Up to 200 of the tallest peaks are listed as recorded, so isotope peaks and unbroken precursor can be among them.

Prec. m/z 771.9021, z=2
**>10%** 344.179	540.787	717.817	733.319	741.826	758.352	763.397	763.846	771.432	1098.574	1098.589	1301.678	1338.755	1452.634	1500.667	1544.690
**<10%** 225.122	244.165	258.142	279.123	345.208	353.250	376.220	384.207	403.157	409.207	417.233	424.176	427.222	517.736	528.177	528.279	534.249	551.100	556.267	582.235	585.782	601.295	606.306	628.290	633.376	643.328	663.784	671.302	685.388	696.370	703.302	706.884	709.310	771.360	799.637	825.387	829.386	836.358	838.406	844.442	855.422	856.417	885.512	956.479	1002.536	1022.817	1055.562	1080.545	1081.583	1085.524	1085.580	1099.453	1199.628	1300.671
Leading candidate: EITTPTETPNSKPK (good)
Chemical formula: C66H111N17O25
Theoretical neutral mass: 1541.7937 Da
Matched intensity: 16%
Bond coverage: 5 of 13
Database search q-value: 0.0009
Protein's organism: Mus musculus
Fragment ions:
mz,ion
225.122,b(2)-H2O
244.165,y(2)
344.179,b(3)
427.222,b(4)-H2O
540.787,y(10)-H2O++
643.328,b(6)
763.397,parent-NH3++
1098.574,y(10)
1199.628,y(11)
1300.671,y(12)

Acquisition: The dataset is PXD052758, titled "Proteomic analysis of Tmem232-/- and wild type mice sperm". This one is from Mus musculus. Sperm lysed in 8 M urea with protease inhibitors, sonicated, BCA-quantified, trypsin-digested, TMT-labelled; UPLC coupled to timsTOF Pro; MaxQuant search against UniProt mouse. Experimental condition: material: sperm from caudal epididymis; time: 8 weeks old; multiplexed genotypes: Tmem232 knockout and wild type. Protease: trypsin. MS instrument: timsTOF Pro. Fragment peaks have been charge-reduced to 1+ wherever their charge could be determined.